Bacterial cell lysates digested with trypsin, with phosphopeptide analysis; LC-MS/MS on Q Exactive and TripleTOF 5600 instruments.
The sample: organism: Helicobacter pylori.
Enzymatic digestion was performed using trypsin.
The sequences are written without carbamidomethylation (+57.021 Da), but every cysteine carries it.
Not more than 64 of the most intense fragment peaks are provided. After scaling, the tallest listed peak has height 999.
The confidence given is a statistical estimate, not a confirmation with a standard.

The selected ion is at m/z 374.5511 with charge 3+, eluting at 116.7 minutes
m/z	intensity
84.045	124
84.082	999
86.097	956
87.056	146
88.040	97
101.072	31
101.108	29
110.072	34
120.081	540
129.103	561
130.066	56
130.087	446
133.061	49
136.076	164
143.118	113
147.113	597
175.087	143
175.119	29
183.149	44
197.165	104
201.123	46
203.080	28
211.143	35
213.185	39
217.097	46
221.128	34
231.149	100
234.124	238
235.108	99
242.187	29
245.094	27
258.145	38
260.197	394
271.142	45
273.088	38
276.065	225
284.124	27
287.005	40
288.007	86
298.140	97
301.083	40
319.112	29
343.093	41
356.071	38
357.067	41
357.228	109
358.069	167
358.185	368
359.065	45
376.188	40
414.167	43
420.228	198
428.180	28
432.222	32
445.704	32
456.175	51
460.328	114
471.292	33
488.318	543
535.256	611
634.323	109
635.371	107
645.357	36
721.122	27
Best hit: KVFLVDCLK (99%)
PTMs: only the fixed ones
Molecular formula: C52H88N12O13S
Monoisotopic mass: 1120.6315 Da
Explained intensity: 61%
Precursor neutral mass: 1120.631 Da
Order not fixed by the main ion series: K1-L4
Assigned peaks: 84.082 is imm(K-NH3), 86.097 is imm(L/I), 88.040 is imm(D), 101.108 is a1+, 120.081 is imm(F), 129.103 is y1-H2O+, 130.087 is y1-NH3+, 147.113 is y1+, 211.143 is b2-NH3+, 242.187 is y2-H2O+, 260.197 is y2+, 276.065 is internal-DC, 357.228 is b3-H2O+, 420.228 is y3+, 471.292 is b4-NH3+, 535.256 is y4+, 634.323 is y5+